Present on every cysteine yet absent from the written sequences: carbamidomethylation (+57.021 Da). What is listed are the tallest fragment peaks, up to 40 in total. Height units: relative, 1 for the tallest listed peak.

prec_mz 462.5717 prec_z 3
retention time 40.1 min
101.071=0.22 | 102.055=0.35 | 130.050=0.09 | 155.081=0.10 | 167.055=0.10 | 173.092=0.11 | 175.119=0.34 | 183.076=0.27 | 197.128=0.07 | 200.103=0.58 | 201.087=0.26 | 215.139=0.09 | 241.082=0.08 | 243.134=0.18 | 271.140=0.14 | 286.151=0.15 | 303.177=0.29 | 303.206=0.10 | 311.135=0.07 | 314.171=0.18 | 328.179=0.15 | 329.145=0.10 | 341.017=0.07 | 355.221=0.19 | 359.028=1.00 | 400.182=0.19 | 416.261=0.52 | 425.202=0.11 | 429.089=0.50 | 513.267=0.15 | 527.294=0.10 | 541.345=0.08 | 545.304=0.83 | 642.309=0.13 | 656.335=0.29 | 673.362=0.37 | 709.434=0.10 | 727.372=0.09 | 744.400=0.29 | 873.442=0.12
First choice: AQAELEAQELQR
Estimated confidence: very high, 99%
PTMs: none; Molecular formula: C57H96N18O22; Theoretical neutral mass: 1384.6947 Da; Precursor mass error: -1.0 ppm; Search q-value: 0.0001; Protein: Plectin (Plec, Q9QXS1); Position in protein: 1529-1540; Measured neutral mass: 1384.693 Da
Fragment matches:
101.071  immonium Q
102.055  immonium E
173.092  AE-CO internal
175.119  y1
183.076  b2-NH3
200.103  b2
201.087  AE internal
215.139  EL-CO internal
243.134  EL internal
271.140  b3
286.151  y2-NH3
303.177  y2
311.135  QAE-H2O internal
314.171  AEL internal
328.179  y5-H2O²⁺
329.145  QAE internal
400.182  b4
416.261  y3
513.267  b5
527.294  y4-H2O
545.304  y4
642.309  b6
656.335  y5-NH3
673.362  y5
727.372  y6-NH3
744.400  y6
873.442  y7

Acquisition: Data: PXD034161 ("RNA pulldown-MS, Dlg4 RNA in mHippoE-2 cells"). The sample comes from Mus musculus. Conditions of this sample: strain: mHippoE-2; material: hippocampal cell line lysate; extract: RNA pulldown, streptavidin-agarose, biotin elution. The peptides come from proteins digested with trypsin. The mass spectrometer was Q Exactive HF.